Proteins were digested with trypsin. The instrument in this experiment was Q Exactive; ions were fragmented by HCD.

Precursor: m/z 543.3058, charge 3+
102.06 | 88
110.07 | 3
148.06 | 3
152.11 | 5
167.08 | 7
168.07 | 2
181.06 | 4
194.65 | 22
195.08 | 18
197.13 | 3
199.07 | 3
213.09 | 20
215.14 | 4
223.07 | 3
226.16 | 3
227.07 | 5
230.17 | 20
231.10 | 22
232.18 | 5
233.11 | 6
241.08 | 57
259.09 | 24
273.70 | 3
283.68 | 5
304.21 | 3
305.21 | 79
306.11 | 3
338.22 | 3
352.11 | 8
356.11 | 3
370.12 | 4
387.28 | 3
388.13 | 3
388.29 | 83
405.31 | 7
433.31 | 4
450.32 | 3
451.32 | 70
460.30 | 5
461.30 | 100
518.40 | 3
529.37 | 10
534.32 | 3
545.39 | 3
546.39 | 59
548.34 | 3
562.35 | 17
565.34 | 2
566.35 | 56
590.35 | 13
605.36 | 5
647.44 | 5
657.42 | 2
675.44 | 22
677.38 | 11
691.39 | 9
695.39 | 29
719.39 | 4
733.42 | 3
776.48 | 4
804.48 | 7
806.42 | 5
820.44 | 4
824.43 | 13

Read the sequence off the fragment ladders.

Precursor: m/z 543.3058; charge: 3+; neutral mass: 1626.896 Da.

From a start of water plus a proton (19.018), the y ions read from the C-terminal end:
y1 451.32: +432.30 = K(+304.21)
y2 566.35: +115.03 = D
y3 695.39: +129.04 = E
y4 824.43: +129.04 = E
What is left from the last y ion to MH+: 803.47 = a gap that this step does not resolve

In the b series, reading runs from the N-terminus and begins at a proton (1.007):
b2 546.39: +545.38 = perhaps K(+304.21) + L/I (order unknown)
b3 675.44: +129.05 = E
b4 804.48: +129.04 = E

Result: [545.38]EEEEDK(+304.21), incomplete where a mass is shown.

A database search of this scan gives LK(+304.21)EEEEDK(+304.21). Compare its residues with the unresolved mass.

545.38 = LK(+304.21) (calculated 545.386)
Calculated mass 1626.896 Da; observed 1626.896 Da.

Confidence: firm
Fragment ions:
imm(E): 102.06
y1++: 226.16
b2++: 273.70
y2++: 283.68
intact tag: 305.21
b3++: 338.22
internal EEE-H2O: 370.12
internal EEE: 388.13
y1-H2O: 433.31
y1: 451.32
a2: 518.40
b2-NH3: 529.37
b2: 546.39
y2-H2O: 548.34
y2: 566.35
a3: 647.44
b3-H2O: 657.42
b3: 675.44
y3-H2O: 677.38
internal K(+304.21)EE: 691.39
y3: 695.39
a4: 776.48
b4: 804.48
y4-H2O: 806.42
internal K(+304.21)EEE: 820.44
y4: 824.43